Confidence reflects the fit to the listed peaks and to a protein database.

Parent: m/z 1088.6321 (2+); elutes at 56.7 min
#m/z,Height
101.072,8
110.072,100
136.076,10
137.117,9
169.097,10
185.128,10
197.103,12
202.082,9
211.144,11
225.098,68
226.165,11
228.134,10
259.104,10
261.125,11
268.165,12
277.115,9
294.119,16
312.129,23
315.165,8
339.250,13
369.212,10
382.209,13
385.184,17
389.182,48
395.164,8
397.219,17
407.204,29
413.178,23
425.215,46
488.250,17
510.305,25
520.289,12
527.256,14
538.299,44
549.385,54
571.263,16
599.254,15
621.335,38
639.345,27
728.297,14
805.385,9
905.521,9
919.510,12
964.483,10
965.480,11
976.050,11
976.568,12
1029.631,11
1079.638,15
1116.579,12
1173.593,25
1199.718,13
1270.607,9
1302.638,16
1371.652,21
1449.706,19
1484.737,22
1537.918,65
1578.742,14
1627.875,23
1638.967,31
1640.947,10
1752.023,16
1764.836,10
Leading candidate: HSSLITPLQAVAQR(+10.01)DPIIAK(+8.01)
Assignment confidence: very high, 99%
PTMs: a heavy SILAC label on R14 and a heavy SILAC label on K20
Mass error: +0.1 ppm
Explained intensity: 59%
Backbone bonds with an ion: 9 of 19
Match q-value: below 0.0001
Precursor neutral mass: 2175.250 Da
Peak assignments: 226.165 -> y2 | 339.250 -> y3 | 549.385 -> y5 | 1199.718 -> y11 | 1537.918 -> y14 | 1638.967 -> y15 | 225.098 -> b2 | 312.129 -> b3 | 425.215 -> b4 | 538.299 -> b5 | 639.345 -> b6 | 1627.875 -> b15 | 919.510 -> b17^2 | 976.050 -> b18^2 | 137.117 -> y1-H2O | 294.119 -> b3-H2O | 407.204 -> b4-H2O | 520.289 -> b5-H2O | 621.335 -> b6-H2O | 197.103 -> a2 | 397.219 -> a4 | 510.305 -> a5 | 1079.638 -> p-H2O^2 | 185.128 -> IA internal | 211.144 -> PL internal | 101.072 -> imm Q | 110.072 -> imm H

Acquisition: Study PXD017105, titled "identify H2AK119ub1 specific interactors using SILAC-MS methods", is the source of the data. Sample: Homo sapiens. Recorded for this sample: strain: HEK293T; material: nuclear extract pull-down; extract: mononucleosome pull-down, in-gel digest; bait: H2AK119ub1 mononucleosome and unmodified H2A mononucleosome mixed. The peptides result from digestion with trypsin. Spectra from Q Exactive, fragmentation method HCD.